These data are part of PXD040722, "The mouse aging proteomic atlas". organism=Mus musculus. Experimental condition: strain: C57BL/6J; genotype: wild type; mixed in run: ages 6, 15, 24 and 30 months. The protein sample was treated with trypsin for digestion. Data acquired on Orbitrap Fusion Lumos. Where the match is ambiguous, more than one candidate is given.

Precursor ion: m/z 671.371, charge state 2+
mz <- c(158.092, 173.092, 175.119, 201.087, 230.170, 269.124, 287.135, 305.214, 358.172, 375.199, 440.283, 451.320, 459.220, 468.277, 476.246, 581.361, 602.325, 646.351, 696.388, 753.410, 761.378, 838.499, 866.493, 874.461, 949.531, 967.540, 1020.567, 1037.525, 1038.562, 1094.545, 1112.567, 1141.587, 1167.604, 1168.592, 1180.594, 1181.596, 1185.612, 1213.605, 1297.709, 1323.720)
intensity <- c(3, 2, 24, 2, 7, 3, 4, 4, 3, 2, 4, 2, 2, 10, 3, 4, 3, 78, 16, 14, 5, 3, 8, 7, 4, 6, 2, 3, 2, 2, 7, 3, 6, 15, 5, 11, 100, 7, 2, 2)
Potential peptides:
1. [TMTpro]-YLDGLTAER (99%)
Elemental formula: C53[13C]7H97N13[15N]2O19; Explained intensity: 54%; Protein's organism: Homo sapiens; Neutral mass: 1340.727 Da; Residues whose order the peaks leave open: A7-E8
Identified fragments: y1-NH3 (158.09), int(TA) (173.09), y1 (175.12), int(AE) (201.09), y2-NH3 (287.14), tag ion (305.21), y3-NH3 (358.17), y3 (375.20), a1 (440.28), y4-NH3 (459.22), b1 (468.28), y4 (476.25), b2 (581.36), y6 (646.35), b3 (696.39), b4 (753.41), y7 (761.38), a5 (838.50), b5 (866.49), y8 (874.46), b6-H2O (949.53), b6 (967.54), b7-H2O (1020.57)